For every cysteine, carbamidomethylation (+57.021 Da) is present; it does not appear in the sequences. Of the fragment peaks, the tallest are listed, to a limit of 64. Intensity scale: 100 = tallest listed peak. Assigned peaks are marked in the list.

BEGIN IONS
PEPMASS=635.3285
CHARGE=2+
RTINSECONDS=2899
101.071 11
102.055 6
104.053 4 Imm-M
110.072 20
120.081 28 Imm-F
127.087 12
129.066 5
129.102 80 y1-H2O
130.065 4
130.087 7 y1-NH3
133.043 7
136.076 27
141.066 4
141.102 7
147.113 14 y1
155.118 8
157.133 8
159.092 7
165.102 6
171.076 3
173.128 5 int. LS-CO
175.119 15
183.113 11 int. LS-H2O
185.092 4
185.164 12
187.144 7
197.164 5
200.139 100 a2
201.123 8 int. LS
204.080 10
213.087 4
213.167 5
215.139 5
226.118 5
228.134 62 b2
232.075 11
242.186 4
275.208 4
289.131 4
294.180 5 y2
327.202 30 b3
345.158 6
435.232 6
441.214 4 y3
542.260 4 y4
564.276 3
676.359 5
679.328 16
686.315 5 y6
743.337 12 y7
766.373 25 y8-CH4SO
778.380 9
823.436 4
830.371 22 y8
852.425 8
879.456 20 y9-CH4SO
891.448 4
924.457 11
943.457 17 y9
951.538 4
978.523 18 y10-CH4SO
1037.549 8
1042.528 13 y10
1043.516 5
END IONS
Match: NIVLSGGSTM[+15.9949]FK (confidence 99%)
Modified residues: oxidation on M10; Theoretical neutral mass: 1268.6435 Da; Intensity explained: 61%; Backbone bonds with an ion: 9 of 11; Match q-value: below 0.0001; Protein: Actin-related protein 3 (DPMN_061012, A0A9D4C722); Observed mass: 1268.642 Da; Order not fixed by the main ion series: N1-I2, G7-S8

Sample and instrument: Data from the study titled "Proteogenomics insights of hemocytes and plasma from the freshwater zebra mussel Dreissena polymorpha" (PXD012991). Taxon: Dreissena polymorpha. For digestion, trypsin was used. Spectra from Q Exactive.